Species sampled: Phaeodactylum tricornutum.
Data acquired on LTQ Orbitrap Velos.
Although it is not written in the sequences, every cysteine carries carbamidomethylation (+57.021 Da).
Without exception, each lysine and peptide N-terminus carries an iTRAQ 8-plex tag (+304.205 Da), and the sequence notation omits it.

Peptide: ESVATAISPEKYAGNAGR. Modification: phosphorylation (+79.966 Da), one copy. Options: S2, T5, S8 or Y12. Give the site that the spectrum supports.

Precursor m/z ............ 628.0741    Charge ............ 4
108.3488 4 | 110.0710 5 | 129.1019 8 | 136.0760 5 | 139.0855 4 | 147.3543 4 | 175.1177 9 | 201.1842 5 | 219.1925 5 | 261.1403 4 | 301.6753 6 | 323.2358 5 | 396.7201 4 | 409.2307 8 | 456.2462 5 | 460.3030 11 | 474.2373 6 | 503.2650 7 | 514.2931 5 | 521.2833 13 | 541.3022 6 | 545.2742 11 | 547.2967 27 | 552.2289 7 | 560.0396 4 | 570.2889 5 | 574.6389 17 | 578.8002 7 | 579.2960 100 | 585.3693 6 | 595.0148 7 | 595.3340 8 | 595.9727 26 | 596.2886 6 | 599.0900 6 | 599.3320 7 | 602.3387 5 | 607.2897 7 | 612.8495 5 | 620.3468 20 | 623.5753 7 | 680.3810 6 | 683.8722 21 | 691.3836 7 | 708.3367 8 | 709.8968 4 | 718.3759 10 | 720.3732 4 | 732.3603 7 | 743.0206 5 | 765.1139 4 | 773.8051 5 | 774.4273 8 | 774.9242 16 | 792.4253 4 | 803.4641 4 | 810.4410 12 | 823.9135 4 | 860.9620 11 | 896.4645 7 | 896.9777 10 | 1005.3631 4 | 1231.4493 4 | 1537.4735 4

The signal assigned to b5 at 792.4253 and y12^2 at 823.9135 is compatible with S8 and not with T5. Supporting ion data: y10^3 at 456.2462, y10^2 at 683.8722 and y7 at 708.3367. Fit: S8, not Y12. A modification at S8 accounts for b2 at 521.2833, b3 at 620.3468 and b4 at 691.3836, whereas one at S2 does not. Position of the modification: S8. Written out: ESVATAIS[+79.9663]PEKYAGNAGR.

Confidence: near certain
Peak labels:
ion	m/z
Imm-Y	136.08
y1	175.12
y10^3	456.25
y5	474.24
b2	521.28
y6	545.27
b3-H2O	602.34
b3	620.35
prec-H2O^4	623.58
y10^2	683.87
b4	691.38
y7	708.34
y11-H3PO4^2	718.38
b5-H2O	774.43
y12-H3PO4^2	774.92
b5	792.43
y13-H3PO4^2	810.44
y12^2	823.91
y14-H3PO4^2	860.96